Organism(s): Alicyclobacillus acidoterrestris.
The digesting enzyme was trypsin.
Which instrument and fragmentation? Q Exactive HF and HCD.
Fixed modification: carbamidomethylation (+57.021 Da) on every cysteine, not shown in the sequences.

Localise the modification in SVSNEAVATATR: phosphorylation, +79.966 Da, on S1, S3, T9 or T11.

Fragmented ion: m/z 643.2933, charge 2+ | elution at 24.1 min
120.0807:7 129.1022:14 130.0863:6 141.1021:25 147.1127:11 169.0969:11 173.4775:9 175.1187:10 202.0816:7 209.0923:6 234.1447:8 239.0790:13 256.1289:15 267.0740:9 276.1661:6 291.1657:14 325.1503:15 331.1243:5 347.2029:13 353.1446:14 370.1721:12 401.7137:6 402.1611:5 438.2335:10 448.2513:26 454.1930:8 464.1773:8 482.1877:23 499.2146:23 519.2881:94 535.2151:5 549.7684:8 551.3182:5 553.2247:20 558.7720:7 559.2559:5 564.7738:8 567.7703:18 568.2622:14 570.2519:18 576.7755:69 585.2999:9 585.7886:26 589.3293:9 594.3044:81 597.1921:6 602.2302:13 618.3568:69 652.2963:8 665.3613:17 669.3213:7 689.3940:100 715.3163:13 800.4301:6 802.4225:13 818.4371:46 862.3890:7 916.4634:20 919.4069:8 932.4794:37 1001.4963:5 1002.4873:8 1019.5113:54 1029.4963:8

S1 is the site: S[Phospho]VSNEAVATATR. S1, not S3, is consistent with b(2) at 267.0740 and y(10) at 1019.5113. Judged by y(5) at 519.2881, y(6) at 618.3568 and y(7) at 689.3940, the fit is to S1 and not to T9. Agreement with y(5) at 519.2881, y(6) at 618.3568 and y(7) at 689.3940 is found for S1 but not for T11.

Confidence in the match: 99%
Peak assignments: 169.0969 -> b(2)-H3PO4 | 175.1187 -> y(1) | 202.0816 -> internal SN | 239.0790 -> a(2) | 256.1289 -> b(3)-H3PO4 | 267.0740 -> b(2) | 276.1661 -> y(2) | 331.1243 -> internal SNE | 347.2029 -> y(3) | 370.1721 -> b(4)-H3PO4 | 402.1611 -> internal SNEA | 448.2513 -> y(4) | 499.2146 -> b(5)-H3PO4 | 519.2881 -> y(5) | 570.2519 -> b(6)-H3PO4 | 594.3044 -> precursor-H3PO4 2+ | 597.1921 -> b(5) | 618.3568 -> y(6) | 669.3213 -> b(7)-H3PO4 | 689.3940 -> y(7) | 800.4301 -> y(8)-H2O | 818.4371 -> y(8) | 932.4794 -> y(9) | 1001.4963 -> y(10)-H2O | 1002.4873 -> y(10)-NH3 | 1019.5113 -> y(10)